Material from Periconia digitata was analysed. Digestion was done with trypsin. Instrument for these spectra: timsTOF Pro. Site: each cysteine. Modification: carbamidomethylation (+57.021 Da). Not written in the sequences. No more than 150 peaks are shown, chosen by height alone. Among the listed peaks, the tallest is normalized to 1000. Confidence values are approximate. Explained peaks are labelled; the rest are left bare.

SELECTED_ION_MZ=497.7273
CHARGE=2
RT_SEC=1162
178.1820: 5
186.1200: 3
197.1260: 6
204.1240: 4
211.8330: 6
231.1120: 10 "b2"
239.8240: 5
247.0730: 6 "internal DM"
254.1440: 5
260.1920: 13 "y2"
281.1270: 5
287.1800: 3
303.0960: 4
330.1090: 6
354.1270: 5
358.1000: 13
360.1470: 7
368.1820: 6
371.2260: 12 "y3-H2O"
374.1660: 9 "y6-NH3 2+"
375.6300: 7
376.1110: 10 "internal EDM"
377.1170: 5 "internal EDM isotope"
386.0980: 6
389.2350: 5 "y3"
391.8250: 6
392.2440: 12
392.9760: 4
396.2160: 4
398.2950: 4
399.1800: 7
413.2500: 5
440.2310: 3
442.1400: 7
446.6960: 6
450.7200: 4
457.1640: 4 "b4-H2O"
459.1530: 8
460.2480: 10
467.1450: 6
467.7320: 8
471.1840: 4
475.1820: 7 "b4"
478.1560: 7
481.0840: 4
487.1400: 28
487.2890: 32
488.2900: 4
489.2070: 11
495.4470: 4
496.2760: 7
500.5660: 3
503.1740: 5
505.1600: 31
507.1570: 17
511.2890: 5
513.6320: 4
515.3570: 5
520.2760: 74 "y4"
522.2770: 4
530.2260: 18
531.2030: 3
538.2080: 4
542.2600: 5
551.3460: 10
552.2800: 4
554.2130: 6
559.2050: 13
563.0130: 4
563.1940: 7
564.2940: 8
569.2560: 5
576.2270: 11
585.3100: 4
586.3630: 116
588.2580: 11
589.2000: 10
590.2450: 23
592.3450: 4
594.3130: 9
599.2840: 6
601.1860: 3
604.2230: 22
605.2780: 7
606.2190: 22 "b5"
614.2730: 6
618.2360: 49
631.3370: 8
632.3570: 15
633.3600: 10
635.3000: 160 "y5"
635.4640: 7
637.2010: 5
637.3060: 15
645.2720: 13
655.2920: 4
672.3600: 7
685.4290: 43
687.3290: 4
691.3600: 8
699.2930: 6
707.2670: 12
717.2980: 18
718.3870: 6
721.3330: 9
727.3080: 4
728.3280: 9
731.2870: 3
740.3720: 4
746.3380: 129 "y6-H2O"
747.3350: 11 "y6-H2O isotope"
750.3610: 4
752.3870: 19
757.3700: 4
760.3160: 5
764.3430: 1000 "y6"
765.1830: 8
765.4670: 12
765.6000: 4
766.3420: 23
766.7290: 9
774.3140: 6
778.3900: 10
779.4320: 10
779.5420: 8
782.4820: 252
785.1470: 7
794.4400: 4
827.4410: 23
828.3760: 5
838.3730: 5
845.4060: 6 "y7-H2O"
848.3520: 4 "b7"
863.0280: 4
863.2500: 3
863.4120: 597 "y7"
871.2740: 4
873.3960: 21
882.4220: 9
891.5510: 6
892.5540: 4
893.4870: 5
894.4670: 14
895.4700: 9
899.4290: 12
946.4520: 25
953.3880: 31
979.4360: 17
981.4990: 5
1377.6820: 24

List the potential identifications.
MVEDMELK
Probability: 0.99

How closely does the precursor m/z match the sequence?
Error in ppm: -11.1 (calculated m/z 497.7328).

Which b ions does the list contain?
b2, b4, b5 and b7.